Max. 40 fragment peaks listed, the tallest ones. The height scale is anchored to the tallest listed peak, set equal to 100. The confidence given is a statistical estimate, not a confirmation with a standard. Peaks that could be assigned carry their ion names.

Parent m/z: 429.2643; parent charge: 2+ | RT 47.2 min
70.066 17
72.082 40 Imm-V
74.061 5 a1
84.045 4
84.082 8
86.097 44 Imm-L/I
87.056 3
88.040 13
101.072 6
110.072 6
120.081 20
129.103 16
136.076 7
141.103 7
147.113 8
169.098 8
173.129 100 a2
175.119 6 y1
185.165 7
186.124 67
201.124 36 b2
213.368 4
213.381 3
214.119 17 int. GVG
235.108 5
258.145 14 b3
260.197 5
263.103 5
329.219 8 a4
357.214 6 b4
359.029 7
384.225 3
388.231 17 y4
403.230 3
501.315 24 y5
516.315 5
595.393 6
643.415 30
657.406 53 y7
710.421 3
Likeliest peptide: TVGVIGVGR
Posterior probability: 99%
Formula: C37H68N12O11; Calculated mass: 856.5131 Da; Intensity explained: 57%; Protein: D-lactate dehydrogenase (CNAG_00832, J9VFV7); Protein positions: 149-157

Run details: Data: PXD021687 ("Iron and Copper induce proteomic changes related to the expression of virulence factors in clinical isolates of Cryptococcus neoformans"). The sample originates from Cryptococcus neoformans VNI. Cells were broken by bead beating in lysis buffer and the cytoplasmic extract was cleaned on a concentrator gel. Proteins were reduced, alkylated and digested in-gel with trypsin. Label-free nanoLC-MS/MS was run on an EASY-nLC1000 with a Q Exactive HF. Recorded for this sample: strain: clinical isolate 2807 (VNI); material: cytoplasmic protein extract of yeast cells; medium: minimal medium. The peptides result from digestion with trypsin. The experiment used Q Exactive HF as its mass spectrometer.